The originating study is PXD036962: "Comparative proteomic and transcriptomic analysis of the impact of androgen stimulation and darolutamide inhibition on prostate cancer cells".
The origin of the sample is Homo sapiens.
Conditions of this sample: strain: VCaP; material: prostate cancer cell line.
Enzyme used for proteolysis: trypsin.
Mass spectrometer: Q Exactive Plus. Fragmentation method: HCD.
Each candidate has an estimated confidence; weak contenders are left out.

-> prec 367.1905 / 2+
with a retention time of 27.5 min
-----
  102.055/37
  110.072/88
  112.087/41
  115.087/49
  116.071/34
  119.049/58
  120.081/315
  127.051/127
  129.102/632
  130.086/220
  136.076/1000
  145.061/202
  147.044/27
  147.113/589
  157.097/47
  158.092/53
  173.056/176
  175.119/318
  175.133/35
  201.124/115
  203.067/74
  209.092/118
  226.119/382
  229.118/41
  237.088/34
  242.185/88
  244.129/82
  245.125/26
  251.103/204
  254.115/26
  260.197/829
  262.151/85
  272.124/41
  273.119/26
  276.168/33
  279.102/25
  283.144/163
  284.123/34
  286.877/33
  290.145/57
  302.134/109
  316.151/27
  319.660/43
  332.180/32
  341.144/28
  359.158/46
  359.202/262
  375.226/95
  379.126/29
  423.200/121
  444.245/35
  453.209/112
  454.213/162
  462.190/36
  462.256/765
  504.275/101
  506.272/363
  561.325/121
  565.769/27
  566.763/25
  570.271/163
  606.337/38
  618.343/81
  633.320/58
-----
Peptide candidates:
* N(deam)GVSDIK (confidence 0.99)
Modifications: deamidation on N1 | Monoisotopic mass: 732.3654 Da | Error: +1.4 ppm | Measured neutral mass: 732.366 Da | Residues the ladder does not order: none
Matched peaks: 147.113 is y1; 260.197 is y2; 375.226 is y3; 462.256 is y4; 561.325 is y5; 618.343 is y6; 173.056 is b2; 272.124 is b3; 359.158 is b4; 129.102 is y1-H2O; 130.086 is y1-NH3; 242.185 is y2-H2O; 444.245 is y4-H2O; 254.115 is b3-H2O; 341.144 is b4-H2O; 145.061 is a2; 244.129 is a3; 284.123 is internal VSD-H2O; 302.134 is internal VSD; 316.151 is internal SDI